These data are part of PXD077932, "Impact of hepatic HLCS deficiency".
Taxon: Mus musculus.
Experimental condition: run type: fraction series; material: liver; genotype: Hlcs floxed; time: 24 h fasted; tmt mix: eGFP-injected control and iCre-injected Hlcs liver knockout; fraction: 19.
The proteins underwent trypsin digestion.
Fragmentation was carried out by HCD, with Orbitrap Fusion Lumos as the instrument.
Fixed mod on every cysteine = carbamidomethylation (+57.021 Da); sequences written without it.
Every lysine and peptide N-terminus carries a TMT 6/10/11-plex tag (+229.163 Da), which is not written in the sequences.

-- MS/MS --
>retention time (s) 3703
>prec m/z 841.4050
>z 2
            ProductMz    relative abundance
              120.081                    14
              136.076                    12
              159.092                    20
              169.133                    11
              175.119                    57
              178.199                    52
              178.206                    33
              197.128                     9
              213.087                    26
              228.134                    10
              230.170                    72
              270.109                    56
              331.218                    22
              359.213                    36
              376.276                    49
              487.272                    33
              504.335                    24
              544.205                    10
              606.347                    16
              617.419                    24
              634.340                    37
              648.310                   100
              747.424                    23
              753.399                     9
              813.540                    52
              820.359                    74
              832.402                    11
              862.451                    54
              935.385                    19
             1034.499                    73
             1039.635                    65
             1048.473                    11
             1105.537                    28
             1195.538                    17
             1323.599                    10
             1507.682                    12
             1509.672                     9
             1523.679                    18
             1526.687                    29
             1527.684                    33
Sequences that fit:
- EQFLDGDAWTN[Deamidated]R (98%)
Modifications: deamidation on N11; Chemical formula: C71[13C]4H109N18[15N]O25; Calculated mass: 1680.7947 Da; Precursor error: +0.5 ppm; Share of listed intensity explained: 58%; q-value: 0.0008; Protein match: Calreticulin (Calr, P14211); Position in protein: 25-36; Organism: Mus musculus; Observed mass: 1680.795 Da
Assigned peaks: [(120.081, "immonium F"), (159.092, "immonium W"), (175.119, "y1+"), (230.170, "cleaved tag"), (331.218, "a1+"), (359.213, "b1+"), (487.272, "b2+"), (606.347, "a3+"), (634.340, "b3+"), (648.310, "y5+"), (747.424, "b4+"), (820.359, "y7+"), (832.402, "p-H2O++"), (862.451, "b5+"), (935.385, "y8+"), (1034.499, "b7+"), (1048.473, "y9+"), (1105.537, "b8+"), (1195.538, "y10+"), (1323.599, "y11+"), (1507.682, "b11+")]